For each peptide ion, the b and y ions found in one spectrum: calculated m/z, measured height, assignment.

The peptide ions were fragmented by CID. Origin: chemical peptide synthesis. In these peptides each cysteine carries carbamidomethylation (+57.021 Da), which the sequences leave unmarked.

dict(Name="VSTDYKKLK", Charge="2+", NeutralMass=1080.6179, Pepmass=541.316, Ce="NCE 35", msms={187.108: (0.088, "b2"), 260.197: (0.105, "y2"), 340.229: (0.123, "y5^2"), 388.292: (0.193, "y3"), 397.742: (0.035, "y6^2"), 403.182: (0.140, "b4"), 411.721: (0.018, "b7^2"), 448.266: (0.614, "y7^2"), 468.263: (0.123, "b8^2"), 491.782: (1.000, "y8^2"), 516.387: (0.140, "y4"), 566.246: (0.088, "b5"), 679.450: (0.386, "y5"), 694.341: (0.070, "b6"), 794.477: (0.193, "y6"), 822.436: (0.193, "b7"), 895.525: (0.298, "y7"), 935.520: (0.404, "b8"), 982.557: (0.070, "y8")})

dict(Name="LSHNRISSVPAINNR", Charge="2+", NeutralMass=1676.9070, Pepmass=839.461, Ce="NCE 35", msms={289.162: (0.011, "y2"), 338.182: (0.023, "b3"), 403.205: (0.057, "y3"), 435.743: (0.023, "y8^2"), 448.241: (0.011, "b8^2"), 452.225: (0.045, "b4"), 479.259: (0.023, "y9^2"), 516.289: (0.068, "y4"), 546.301: (0.045, "b10^2"), 581.820: (0.057, "b11^2"), 587.326: (0.034, "y5"), 608.326: (0.227, "b5"), 613.852: (0.114, "y11^2"), 638.362: (0.045, "b12^2"), 670.873: (0.159, "y12^2"), 684.379: (1.000, "y6"), 695.383: (0.045, "b13^2"), 721.410: (0.114, "b6"), 739.403: (0.102, "y13^2"), 752.405: (0.011, "b14^2"), 782.919: (0.295, "y14^2"), 783.447: (0.273, "y7"), 808.442: (0.364, "b7"), 870.479: (0.216, "y8"), 895.474: (0.057, "b8"), 957.511: (0.557, "y9"), 994.543: (0.761, "b9"), 1070.595: (0.557, "y10"), 1091.596: (0.034, "b10"), 1162.633: (0.170, "b11"), 1275.717: (0.193, "b12"), 1389.760: (0.068, "b13"), 1503.803: (0.227, "b14")})

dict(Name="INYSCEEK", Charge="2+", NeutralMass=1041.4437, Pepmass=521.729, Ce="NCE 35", msms={228.134: (0.450, "b2"), 276.155: (0.060, "y2"), 391.198: (0.150, "b3"), 405.198: (0.030, "y3"), 408.166: (0.050, "y6^2"), 465.187: (0.040, "y7^2"), 478.230: (0.020, "b4"), 565.229: (0.160, "y4"), 652.261: (0.480, "y5"), 767.303: (0.030, "b6"), 815.324: (1.000, "y6"), 896.345: (0.030, "b7"), 929.367: (0.270, "y7")})

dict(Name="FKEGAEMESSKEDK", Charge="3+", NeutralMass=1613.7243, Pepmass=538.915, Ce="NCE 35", msms={231.621: (0.040, "b4^2"), 262.140: (0.130, "y2"), 276.171: (0.130, "b2"), 347.174: (0.060, "y6^2"), 391.182: (0.020, "y3"), 405.213: (0.070, "b3"), 411.696: (0.010, "y7^2"), 462.235: (0.020, "b4"), 477.216: (0.100, "y8^2"), 519.277: (0.030, "y4"), 533.272: (0.090, "b5"), 577.256: (0.020, "y10^2"), 606.309: (0.340, "y5"), 612.782: (0.030, "b11^2"), 662.314: (0.120, "b6"), 670.288: (1.000, "y12^2"), 677.303: (0.280, "b12^2"), 693.341: (0.120, "y6"), 734.817: (0.180, "b13^2"), 793.355: (0.030, "b7"), 822.384: (0.060, "y7"), 922.398: (0.030, "b8"), 953.424: (0.030, "y8")})

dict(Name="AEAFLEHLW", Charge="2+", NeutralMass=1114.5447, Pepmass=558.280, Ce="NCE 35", msms={201.087: (0.230, "b2"), 205.097: (0.370, "y1"), 272.124: (0.170, "b3"), 318.181: (0.060, "y2"), 419.193: (0.110, "b4"), 422.721: (0.020, "y6^2"), 455.240: (0.180, "y3"), 456.235: (1.000, "b8^2"), 458.240: (0.080, "y7^2"), 522.761: (0.040, "y8^2"), 532.277: (0.150, "b5"), 584.283: (0.310, "y4"), 661.319: (0.130, "b6"), 697.367: (0.340, "y5"), 798.378: (0.090, "b7"), 844.435: (0.280, "y6"), 911.462: (0.600, "b8"), 915.472: (0.510, "y7")})

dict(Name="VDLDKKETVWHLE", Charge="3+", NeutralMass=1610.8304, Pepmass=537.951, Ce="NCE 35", msms={215.103: (0.100, "b2"), 261.145: (0.080, "y2"), 328.187: (0.020, "b3"), 342.179: (0.020, "y5^2"), 398.203: (0.060, "y3"), 414.727: (0.060, "b7^2"), 443.214: (0.080, "b4"), 457.224: (0.010, "y7^2"), 465.251: (0.040, "b8^2"), 514.785: (0.040, "b9^2"), 521.272: (0.040, "y8^2"), 584.283: (0.170, "y4"), 585.319: (0.360, "y9^2"), 607.824: (0.010, "b10^2"), 642.833: (0.120, "y10^2"), 676.354: (0.650, "b11^2"), 683.351: (0.130, "y5"), 699.404: (1.000, "b6"), 732.896: (0.270, "b12^2"), 756.888: (0.680, "y12^2"), 784.399: (0.070, "y6"), 828.446: (0.010, "b7"), 913.441: (0.030, "y7"), 929.494: (0.030, "b8"), 1041.536: (0.020, "y8")})

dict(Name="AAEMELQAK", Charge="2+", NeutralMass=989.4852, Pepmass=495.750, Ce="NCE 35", msms={143.081: (0.070, "b2"), 147.113: (0.020, "y1"), 218.150: (0.250, "y2"), 272.124: (0.270, "b3"), 294.671: (0.010, "y5^2"), 346.208: (0.380, "y3"), 403.165: (0.180, "b4"), 424.713: (0.720, "y7^2"), 459.293: (0.480, "y4"), 460.231: (0.240, "y8^2"), 532.207: (0.240, "b5"), 588.335: (0.590, "y5"), 645.291: (0.240, "b6"), 719.376: (1.000, "y6"), 773.350: (0.250, "b7"), 844.387: (0.170, "b8"), 848.418: (0.780, "y7"), 919.455: (0.020, "y8")})

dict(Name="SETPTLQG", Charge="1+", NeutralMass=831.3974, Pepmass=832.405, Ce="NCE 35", msms={317.182: (0.030, "y3"), 318.130: (0.010, "b3"), 515.282: (1.000, "y5"), 516.230: (0.060, "b5"), 616.330: (0.310, "y6"), 629.314: (0.810, "b6"), 757.373: (0.670, "b7")})